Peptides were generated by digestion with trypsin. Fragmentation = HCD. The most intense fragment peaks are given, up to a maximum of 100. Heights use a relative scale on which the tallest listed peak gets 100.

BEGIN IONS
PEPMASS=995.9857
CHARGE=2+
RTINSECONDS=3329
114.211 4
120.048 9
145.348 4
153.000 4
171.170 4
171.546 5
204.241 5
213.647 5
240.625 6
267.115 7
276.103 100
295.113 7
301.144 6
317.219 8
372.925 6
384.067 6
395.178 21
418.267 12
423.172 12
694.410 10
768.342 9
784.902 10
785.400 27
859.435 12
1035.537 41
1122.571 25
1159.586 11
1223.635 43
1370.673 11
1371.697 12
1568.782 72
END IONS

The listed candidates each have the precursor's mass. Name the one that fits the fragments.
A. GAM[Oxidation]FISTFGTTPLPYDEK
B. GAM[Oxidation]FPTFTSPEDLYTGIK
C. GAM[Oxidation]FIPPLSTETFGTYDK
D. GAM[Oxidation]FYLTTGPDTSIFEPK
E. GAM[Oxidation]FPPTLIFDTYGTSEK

The answer is GAM[Oxidation]FPTFTSPEDLYTGIK, option B. Count of matched b and y ions: 4 for A, 12 for B, 4 for C, 4 for D and 4 for E.

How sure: high
Peaks accounted for: 267.12 internal M[Oxidation]F-28, 276.10 b3, 295.11 internal M[Oxidation]F, 317.22 y3, 395.18 a4, 418.27 y4, 423.17 b4, 694.41 y6, 768.34 b7, 784.90 y14(2+), 1035.54 y9, 1122.57 y10, 1223.64 y11, 1370.67 y12, 1568.78 y14